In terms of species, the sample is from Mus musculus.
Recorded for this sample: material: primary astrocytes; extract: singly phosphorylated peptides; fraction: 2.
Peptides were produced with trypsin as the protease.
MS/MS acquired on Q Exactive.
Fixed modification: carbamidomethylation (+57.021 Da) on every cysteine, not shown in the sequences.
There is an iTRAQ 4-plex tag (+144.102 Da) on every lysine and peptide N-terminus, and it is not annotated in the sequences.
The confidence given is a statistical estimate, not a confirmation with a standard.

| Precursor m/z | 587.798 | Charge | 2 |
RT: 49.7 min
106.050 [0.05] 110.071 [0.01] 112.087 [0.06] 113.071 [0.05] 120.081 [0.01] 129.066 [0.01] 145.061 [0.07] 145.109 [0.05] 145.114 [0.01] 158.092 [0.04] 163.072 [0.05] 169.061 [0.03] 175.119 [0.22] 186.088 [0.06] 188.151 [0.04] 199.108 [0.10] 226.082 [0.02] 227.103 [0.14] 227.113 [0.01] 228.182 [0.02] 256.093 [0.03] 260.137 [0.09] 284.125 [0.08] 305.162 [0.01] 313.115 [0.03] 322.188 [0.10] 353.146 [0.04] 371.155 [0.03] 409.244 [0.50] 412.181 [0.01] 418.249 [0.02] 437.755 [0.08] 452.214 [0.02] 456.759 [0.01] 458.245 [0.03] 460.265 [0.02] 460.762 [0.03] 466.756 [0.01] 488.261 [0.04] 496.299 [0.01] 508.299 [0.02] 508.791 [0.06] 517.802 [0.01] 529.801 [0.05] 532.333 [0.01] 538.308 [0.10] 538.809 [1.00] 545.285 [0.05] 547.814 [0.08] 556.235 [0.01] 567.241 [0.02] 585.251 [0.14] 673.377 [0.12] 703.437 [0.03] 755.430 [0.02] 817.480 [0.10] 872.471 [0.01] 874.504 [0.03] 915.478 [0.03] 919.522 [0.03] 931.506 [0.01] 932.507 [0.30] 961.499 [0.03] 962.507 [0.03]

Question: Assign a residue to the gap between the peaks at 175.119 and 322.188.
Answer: Gap of 147.069 observed, consistent with residue mass 147.068 for phenylalanine (F).

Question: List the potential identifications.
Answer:
* DKGPS(+79.97)FR: 0.99

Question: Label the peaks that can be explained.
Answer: {"112.087": "imm R-NH3", "120.081": "imm F", "145.109": "intact tag", "158.092": "y1-NH3", "175.119": "y1", "260.137": "b1", "305.162": "y2-NH3", "322.188": "y2", "409.244": "y6-H3PO4++", "488.261": "y4-H3PO4", "532.333": "b2", "538.809": "prec-H3PO4++", "545.285": "y5-H3PO4", "755.430": "b5-H3PO4", "817.480": "y6-H3PO4"}

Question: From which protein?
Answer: Myotubularin-related protein 5 (Sbf1, Q6ZPE2), residues 1043 to 1049.

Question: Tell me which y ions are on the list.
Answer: y1 and y2.

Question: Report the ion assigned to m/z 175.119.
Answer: For m/z 175.119, the assignment is y1: the last residue (R), charge 1+.

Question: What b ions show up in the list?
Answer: b1 and b2.